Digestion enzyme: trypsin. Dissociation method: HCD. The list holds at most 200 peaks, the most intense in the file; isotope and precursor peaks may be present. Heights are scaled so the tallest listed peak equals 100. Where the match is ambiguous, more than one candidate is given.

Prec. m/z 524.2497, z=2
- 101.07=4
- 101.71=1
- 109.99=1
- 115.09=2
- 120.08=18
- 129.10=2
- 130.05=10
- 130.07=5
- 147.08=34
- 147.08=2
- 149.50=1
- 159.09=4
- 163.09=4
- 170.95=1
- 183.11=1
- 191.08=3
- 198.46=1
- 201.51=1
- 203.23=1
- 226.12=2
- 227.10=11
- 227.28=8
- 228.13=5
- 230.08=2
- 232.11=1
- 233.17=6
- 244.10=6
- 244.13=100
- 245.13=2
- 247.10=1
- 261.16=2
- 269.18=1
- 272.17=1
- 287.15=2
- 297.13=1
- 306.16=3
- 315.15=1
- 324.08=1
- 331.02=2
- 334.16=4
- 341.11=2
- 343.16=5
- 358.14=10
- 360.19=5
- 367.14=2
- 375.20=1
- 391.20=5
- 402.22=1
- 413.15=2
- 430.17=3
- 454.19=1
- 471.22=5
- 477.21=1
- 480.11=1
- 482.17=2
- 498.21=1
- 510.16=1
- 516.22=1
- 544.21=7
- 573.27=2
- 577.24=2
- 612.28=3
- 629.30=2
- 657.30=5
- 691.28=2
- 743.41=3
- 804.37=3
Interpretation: INDQWFPQ
Estimated confidence: 0.99
Competing matches: n/a
Molecular formula: C49H66N12O14
Intensity explained: 74%
Cleavages seen: 6 of 7
Observed mass: 1046.485 Da
Order taken from the database: I1-N2
Fragment assignments: 101.07 Q immonium | 120.08 F immonium | 130.05 y1-17 | 147.08 y1 | 159.09 W immonium | 226.12 y2-18 | 227.10 y2-17 | 228.13 b2 | 230.08 internal ND | 244.13 y2 | 245.13 internal FP | 287.15 internal QW-28 | 306.16 internal WF-28 | 315.15 internal QW | 334.16 internal WF | 343.16 b3 | 358.14 internal NDQ | 391.20 y3 | 430.17 internal DQW | 454.19 b4-17 | 471.22 b4 | 544.21 internal NDQW | 577.24 internal DQWF | 629.30 a5 | 657.30 b5 | 804.37 b6